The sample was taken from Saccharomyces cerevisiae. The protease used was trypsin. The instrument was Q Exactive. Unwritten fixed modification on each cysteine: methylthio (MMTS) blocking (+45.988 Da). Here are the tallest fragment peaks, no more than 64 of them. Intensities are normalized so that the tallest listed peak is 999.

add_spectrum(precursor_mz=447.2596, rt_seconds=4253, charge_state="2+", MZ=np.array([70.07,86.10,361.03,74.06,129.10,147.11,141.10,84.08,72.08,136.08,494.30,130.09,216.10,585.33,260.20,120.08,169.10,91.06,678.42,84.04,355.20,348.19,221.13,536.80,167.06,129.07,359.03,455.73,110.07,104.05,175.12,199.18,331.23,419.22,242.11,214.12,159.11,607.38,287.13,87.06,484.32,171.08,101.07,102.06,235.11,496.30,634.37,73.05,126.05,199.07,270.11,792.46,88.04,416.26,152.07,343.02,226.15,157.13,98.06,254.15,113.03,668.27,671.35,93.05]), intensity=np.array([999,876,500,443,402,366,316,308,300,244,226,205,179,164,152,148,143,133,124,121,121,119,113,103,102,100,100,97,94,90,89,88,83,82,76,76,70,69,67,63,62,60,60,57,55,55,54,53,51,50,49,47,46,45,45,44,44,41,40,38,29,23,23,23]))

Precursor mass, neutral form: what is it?
With 1.00728 as the proton mass, (m/z − 1.00728) × 2 = 892.505 Da.

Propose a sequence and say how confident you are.
TNALYAIK - 99%

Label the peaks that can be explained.
immonium L/I (86.10), a1 (74.06), y1-H2O (129.10), y1 (147.11), immonium K-NH3 (84.08), immonium Y (136.08), y4 (494.30), y1-NH3 (130.09), b2 (216.10), y2 (260.20), y6 (678.42), ALY internal (348.19), y3 (331.23), ALYA internal (419.22), y5 (607.38), b3 (287.13), immonium N (87.06), b2-NH3 (199.07), b3-NH3 (270.11), y7 (792.46)

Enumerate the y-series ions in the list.
y1, y2, y3, y4, y5, y6 and y7.

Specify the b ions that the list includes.
b2 and b3.